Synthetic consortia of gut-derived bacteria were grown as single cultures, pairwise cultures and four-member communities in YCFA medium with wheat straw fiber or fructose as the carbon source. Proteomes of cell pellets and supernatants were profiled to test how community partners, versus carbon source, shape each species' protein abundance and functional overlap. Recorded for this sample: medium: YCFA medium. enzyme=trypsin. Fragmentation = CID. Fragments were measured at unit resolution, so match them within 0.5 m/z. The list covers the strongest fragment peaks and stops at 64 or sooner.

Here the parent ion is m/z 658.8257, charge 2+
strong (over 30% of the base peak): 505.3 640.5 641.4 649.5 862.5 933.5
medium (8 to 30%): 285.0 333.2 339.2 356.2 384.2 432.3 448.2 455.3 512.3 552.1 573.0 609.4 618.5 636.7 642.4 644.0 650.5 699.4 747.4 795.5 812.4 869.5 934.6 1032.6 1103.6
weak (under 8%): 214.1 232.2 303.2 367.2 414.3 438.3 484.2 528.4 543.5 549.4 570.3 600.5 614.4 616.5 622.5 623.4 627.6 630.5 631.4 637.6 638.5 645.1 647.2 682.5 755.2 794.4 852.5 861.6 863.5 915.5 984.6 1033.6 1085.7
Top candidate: VNAVADELGN(deam)TGR (prob. 0.99)
Modifications: deamidation on N10
Monoisotopic mass: 1315.6368 Da
Cleavages seen: 11 of 12
Protein: Phosphoglucosamine mutase (glmM, A0A1M6FJV8)
Species: Butyrivibrio fibrisolvens
Measured neutral mass: 1315.637 Da
Assigned peaks: b2 = 214.1, y2 = 232.2, y3 = 333.2, a4 = 356.2, b4-NH3 = 367.2, b4 = 384.2, b5-NH3 = 438.3, y4 = 448.2, b5 = 455.3, y5 = 505.3, b6 = 570.3, y12^2 = 609.4, y6 = 618.5, parent-H2O^2 = 649.5, b7 = 699.4, y7 = 747.4, b8-H2O = 794.4, b8-NH3 = 795.5, b8 = 812.4, b9-NH3 = 852.5, y8 = 862.5, y8 M+1 = 863.5, b9 = 869.5, y9-H2O = 915.5, y9 = 933.5, y9 M+1 = 934.6, b10 = 984.6, y10 = 1032.6, y10 M+1 = 1033.6, y11 = 1103.6